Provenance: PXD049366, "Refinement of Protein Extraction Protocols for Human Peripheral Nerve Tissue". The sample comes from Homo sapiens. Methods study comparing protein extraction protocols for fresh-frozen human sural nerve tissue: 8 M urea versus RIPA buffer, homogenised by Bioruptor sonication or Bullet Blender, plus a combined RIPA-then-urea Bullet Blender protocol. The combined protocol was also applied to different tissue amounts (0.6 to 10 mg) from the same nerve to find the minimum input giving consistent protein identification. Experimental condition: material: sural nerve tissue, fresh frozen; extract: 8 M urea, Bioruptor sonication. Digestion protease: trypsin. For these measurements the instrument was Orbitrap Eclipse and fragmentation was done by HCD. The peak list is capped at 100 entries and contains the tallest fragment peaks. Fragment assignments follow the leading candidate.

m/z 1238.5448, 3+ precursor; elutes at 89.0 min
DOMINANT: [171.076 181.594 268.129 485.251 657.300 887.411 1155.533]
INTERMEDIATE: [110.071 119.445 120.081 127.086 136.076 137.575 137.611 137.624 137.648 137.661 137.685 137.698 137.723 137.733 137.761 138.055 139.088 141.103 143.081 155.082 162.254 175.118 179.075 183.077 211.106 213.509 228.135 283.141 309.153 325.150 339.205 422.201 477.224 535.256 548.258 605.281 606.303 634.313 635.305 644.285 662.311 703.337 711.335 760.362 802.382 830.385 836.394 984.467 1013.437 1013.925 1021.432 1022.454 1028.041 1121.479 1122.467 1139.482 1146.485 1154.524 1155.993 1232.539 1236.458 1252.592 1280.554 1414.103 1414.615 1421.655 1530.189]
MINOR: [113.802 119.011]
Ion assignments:
175.118 → y1
485.251 → y3
657.300 → y5
1139.482 → y9
1021.432 → y19^2
1280.554 → y25^2
1414.103 → y28^2
155.082 → b2
283.141 → b3
477.224 → b5
605.281 → b6
662.311 → b7
830.385 → b9
887.411 → b10
984.467 → b11
1154.524 → b13
1421.655 → b16
711.335 → b16^2
1121.479 → y9-18
1122.467 → y9-17
644.285 → b7-18
127.086 → a2
1232.539 → parent-18^3
143.081 → int(P(+15.99)G-28)
171.076 → int(P(+15.99)G)
211.106 → int(PP(+15.99))
268.129 → int(GPP(+15.99))
309.153 → int(GPPG)
325.150 → int(GPP(+15.99)G)
422.201 → int(P(+15.99)GPPG)
548.258 → int(PQGHQ)
110.071 → imm(H)
120.081 → imm(F)
136.076 → imm(Y)
1155.533 → b13+i
1414.615 → y28^2+i
Peptide candidates: {"GPQGHQGPAGPP(+15.99)GPP(+15.99)GPPGP(+15.99)PGVSGGGYDFGYDGDFYR": "unlikely, 15%", "GPQGHQGPAGPP(+15.99)GP(+15.99)PGPPGPP(+15.99)GVSGGGYDFGYDGDFYR": "unlikely, 15%", "GPQGHQGPAGPP(+15.99)GP(+15.99)PGPP(+15.99)GPPGVSGGGYDFGYDGDFYR": "unlikely, 10%"}
Too few site-determining ions to place the modification firmly.
Precursor neutral mass: 3712.613 Da